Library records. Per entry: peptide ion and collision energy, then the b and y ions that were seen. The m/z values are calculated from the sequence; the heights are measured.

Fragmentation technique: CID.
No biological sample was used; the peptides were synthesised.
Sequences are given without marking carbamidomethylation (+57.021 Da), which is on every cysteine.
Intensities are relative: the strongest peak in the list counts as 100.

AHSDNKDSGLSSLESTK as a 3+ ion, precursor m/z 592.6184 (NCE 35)
209.103 = 18 <b2>; 248.160 = 2 <y2>; 296.135 = 1 <b3>; 335.193 = 5 <y3>; 376.195 = 5 <y7^2>; 384.667 = 6 <b7^2>;
411.162 = 5 <b4>; 428.183 = 3 <b8^2>; 432.737 = 1 <y8^2>; 456.694 = 1 <b9^2>; 464.235 = 5 <y4>; 504.764 = 9 <y10^2>;
513.236 = 8 <b10^2>; 525.205 = 3 <b5>; 556.752 = 5 <b11^2>; 577.319 = 6 <y5>; 626.325 = 2 <y12^2>; 653.300 = 3 <b6>;
664.351 = 12 <y6>; 683.346 = 11 <y13^2>; 721.331 = 2 <b14^2>; 740.860 = 13 <y14^2>; 751.383 = 32 <y7>; 768.327 = 2 <b7>;
784.376 = 100 <y15^2>; 815.371 = 2 <b16^2>; 864.467 = 4 <y8>; 921.489 = 6 <y9>; 1008.521 = 7 <y10>; 1123.548 = 4 <y11>

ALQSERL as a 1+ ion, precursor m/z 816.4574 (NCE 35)
288.203 = 47 <y2>; 313.187 = 12 <b3>; 400.219 = 12 <b4>; 417.246 = 6 <y3>; 504.278 = 12 <y4>; 529.262 = 12 <b5>;
632.336 = 12 <y5>; 685.363 = 100 <b6>

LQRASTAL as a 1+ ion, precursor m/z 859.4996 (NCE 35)
391.219 = 1 <y4>; 398.251 = 14 <b3>; 462.256 = 1 <y5>; 469.288 = 3 <b4>; 556.320 = 3 <b5>; 618.357 = 13 <y6>;
657.368 = 5 <b6>; 728.405 = 19 <b7>; 746.416 = 100 <y7>

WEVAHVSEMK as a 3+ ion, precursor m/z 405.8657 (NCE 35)
147.113 = 5 <y1>; 278.153 = 100 <y2>; 297.152 = 5 <y5^2>; 312.150 = 9 <b5^2>; 316.129 = 23 <b2>; 361.685 = 9 <b6^2>;
365.681 = 9 <y6^2>; 450.734 = 95 <y8^2>; 469.722 = 32 <b8^2>; 494.228 = 18 <y4>; 515.255 = 64 <y9^2>; 593.296 = 14 <y5>;
623.294 = 9 <b5>

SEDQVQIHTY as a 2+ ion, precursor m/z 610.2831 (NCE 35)
182.081 = 4 <y1>; 217.082 = 5 <b2>; 283.129 = 3 <y2>; 332.109 = 2 <b3>; 420.188 = 25 <y3>; 460.167 = 5 <b4>;
469.222 = 1 <b8^2>; 502.246 = 6 <y8^2>; 519.746 = 100 <b9^2>; 533.272 = 11 <y4>; 559.236 = 17 <b5>; 566.767 = 1 <y9^2>;
661.330 = 28 <y5>; 687.294 = 6 <b6>; 760.399 = 8 <y6>; 800.378 = 15 <b7>; 888.457 = 3 <y7>; 937.437 = 4 <b8>;
1003.484 = 10 <y8>; 1038.485 = 7 <b9>

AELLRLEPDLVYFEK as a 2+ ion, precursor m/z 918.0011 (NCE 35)
276.155 = 5 <y2>; 314.171 = 2 <b3>; 423.224 = 27 <y3>; 427.255 = 1 <b4>; 519.285 = 2 <b9^2>; 570.285 = 1 <y9^2>;
575.827 = 17 <b10^2>; 583.356 = 12 <b5>; 586.287 = 56 <y4>; 685.356 = 13 <y5>; 696.440 = 9 <b6>; 706.893 = 4 <b12^2>;
761.419 = 3 <y12^2>; 780.427 = 5 <b13^2>; 798.440 = 61 <y6>; 817.961 = 69 <y13^2>; 825.483 = 76 <b7>; 844.948 = 3 <b14^2>;
882.483 = 2 <y14^2>; 922.536 = 1 <b8>; 1010.519 = 53 <y8>; 1037.563 = 95 <b9>; 1139.562 = 6 <y9>; 1150.647 = 38 <b10>;
1249.715 = 100 <b11>; 1252.646 = 13 <y10>; 1408.747 = 1 <y11>; 1412.778 = 51 <b12>; 1559.847 = 24 <b13>; 1688.889 = 23 <b14>

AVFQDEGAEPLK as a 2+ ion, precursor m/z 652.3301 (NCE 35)
318.181 = 2 <b3>; 357.250 = 19 <y3>; 446.240 = 2 <b4>; 486.292 = 11 <y4>; 493.743 = 2 <y9^2>; 557.329 = 3 <y5>;
561.267 = 4 <b5>; 567.277 = 100 <y10^2>; 614.351 = 10 <y6>; 616.812 = 2 <y11^2>; 690.309 = 4 <b6>; 743.393 = 9 <y7>;
747.331 = 1 <b7>; 818.368 = 8 <b8>; 858.420 = 22 <y8>; 947.411 = 17 <b9>; 986.479 = 11 <y9>; 1133.547 = 12 <y10>;
1157.547 = 4 <b11>

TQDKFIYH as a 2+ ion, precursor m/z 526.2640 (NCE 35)
156.077 = 39 <y1>; 230.114 = 38 <b2>; 310.656 = 2 <b5^2>; 319.140 = 56 <y2>; 345.140 = 25 <b3>; 354.197 = 5 <y5^2>;
367.198 = 2 <b6^2>; 411.711 = 14 <y6^2>; 432.224 = 23 <y3>; 448.729 = 3 <b7^2>; 473.235 = 25 <b4>; 475.740 = 14 <y7^2>;
579.293 = 34 <y4>; 620.304 = 14 <b5>; 707.388 = 33 <y5>; 733.388 = 50 <b6>; 822.414 = 100 <y6>; 896.451 = 92 <b7>

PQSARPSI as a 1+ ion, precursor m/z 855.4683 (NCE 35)
313.151 = 10 <b3>; 316.187 = 6 <y3>; 384.188 = 10 <b4>; 472.288 = 4 <y4>; 540.289 = 100 <b5>; 543.325 = 9 <y5>;
630.357 = 10 <y6>; 637.342 = 3 <b6>; 724.374 = 15 <b7>; 758.416 = 2 <y7>